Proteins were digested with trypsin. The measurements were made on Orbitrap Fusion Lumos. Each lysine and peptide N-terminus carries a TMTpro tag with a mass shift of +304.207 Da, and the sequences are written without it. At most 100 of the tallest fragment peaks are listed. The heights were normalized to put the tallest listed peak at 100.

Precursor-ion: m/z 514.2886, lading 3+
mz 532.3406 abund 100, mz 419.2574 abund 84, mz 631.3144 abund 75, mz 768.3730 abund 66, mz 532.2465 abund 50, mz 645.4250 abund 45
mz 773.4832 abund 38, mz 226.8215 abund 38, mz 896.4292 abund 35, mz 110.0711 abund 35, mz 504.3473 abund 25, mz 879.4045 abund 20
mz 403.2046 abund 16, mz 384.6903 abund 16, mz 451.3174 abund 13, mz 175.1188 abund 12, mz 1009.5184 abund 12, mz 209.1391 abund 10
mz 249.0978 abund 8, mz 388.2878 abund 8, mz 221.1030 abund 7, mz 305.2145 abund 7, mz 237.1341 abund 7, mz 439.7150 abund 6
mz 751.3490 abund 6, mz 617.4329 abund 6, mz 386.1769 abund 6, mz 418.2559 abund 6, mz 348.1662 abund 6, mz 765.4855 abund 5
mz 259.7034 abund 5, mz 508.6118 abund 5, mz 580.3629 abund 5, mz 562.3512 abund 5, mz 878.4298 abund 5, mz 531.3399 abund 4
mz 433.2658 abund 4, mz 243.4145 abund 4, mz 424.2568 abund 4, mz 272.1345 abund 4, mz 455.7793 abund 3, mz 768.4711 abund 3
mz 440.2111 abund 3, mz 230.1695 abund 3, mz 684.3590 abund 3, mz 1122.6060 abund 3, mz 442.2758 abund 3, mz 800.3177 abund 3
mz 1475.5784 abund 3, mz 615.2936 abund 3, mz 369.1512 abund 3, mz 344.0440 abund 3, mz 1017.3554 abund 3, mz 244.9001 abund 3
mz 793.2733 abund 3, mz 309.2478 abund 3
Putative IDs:
- NIIQHVENNR (almost certain)
PTMs: only the fixed ones | Intensity explained: 81% | Bonds covered: 8 of 9
Ion assignments:
y1 +R 175.12
y3 +NN 403.20
y4 +E 532.25
y5 +V 631.31
y6 +H 768.37
y6++ 384.69
y7 +Q 896.43
y8 +I 1009.52
y9 +I 1122.61
b1 +N 419.26
b2 +I 532.34
b3 +I 645.43
b4 +Q 773.48
b5++ +H 455.78
y2-NH3 272.13
y3-NH3 386.18
y6-NH3 751.35
y7-H2O 878.43
y7-NH3 879.40
y7-H2O++ 439.72
y7-NH3++ 440.21
a2 504.35
a3 617.43
parent-NH3+++ 508.61
HV-CO internal 209.14
HV internal 237.13
immonium H 110.07
whole tag 305.21